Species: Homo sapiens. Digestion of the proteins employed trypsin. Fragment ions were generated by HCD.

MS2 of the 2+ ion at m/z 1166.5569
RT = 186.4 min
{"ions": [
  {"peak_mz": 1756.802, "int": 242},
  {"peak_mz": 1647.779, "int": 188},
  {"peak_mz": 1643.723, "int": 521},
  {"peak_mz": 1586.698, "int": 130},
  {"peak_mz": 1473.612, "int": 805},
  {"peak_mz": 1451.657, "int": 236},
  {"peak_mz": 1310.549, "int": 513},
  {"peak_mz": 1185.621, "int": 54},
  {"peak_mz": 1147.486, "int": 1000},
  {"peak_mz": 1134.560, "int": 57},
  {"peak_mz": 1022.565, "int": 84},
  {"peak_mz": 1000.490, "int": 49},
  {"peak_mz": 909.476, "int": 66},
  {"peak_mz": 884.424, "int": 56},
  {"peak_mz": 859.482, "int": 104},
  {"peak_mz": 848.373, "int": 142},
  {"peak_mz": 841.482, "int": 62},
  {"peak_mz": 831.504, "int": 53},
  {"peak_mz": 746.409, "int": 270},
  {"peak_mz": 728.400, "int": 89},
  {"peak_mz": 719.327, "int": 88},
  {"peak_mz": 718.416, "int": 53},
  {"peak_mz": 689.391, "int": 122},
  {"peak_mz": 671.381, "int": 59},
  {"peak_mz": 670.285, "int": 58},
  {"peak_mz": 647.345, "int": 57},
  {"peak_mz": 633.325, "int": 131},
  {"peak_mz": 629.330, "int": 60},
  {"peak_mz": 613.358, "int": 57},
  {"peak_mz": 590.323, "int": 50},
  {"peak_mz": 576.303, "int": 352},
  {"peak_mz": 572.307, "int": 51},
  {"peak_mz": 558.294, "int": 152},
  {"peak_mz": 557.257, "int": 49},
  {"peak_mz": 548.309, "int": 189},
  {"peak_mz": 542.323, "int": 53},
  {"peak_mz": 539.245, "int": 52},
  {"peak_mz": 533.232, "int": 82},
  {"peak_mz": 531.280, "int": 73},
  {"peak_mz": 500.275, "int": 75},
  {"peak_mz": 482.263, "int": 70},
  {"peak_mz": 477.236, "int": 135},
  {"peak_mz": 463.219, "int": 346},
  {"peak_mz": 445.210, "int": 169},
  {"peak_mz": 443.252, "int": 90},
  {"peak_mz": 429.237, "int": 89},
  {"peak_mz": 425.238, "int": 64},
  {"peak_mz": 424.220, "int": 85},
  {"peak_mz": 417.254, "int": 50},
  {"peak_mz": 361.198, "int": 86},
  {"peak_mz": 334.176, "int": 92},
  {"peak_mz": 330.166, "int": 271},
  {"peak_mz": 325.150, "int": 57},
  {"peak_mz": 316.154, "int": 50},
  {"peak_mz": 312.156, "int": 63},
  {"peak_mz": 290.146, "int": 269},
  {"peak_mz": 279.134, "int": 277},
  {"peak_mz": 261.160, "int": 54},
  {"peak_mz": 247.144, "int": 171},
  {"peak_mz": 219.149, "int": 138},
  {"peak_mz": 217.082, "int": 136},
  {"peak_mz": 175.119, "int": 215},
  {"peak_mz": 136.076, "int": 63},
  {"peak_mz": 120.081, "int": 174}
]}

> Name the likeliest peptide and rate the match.
FVSEIIGIYYPSDESVQDDR
Estimated confidence: 0.99
Other possibilities: n/a

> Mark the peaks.
120.081 -> Imm-F | 136.076 -> Imm-Y | 175.119 -> y1 | 217.082 -> int(SE) | 219.149 -> a2 | 247.144 -> b2 | 290.146 -> y2 | 312.156 -> int(SEI-H2O) | 330.166 -> int(SEI) | 334.176 -> b3 | 429.237 -> int(VSEI) | 443.252 -> int(SEII) | 445.210 -> b4-H2O | 463.219 -> b4 | 533.232 -> y4 | 548.309 -> a5 | 558.294 -> b5-H2O | 576.303 -> b5 | 671.381 -> b6-H2O | 689.391 -> b6 | 718.416 -> a7 | 719.327 -> y6 | 728.400 -> b7-H2O | 746.409 -> b7 | 841.482 -> b8-H2O | 848.373 -> y7 | 1022.565 -> b9 | 1147.486 -> y10 | 1185.621 -> b10 | 1310.549 -> y11 | 1473.612 -> y12 | 1586.698 -> y13 | 1643.723 -> y14 | 1756.802 -> y15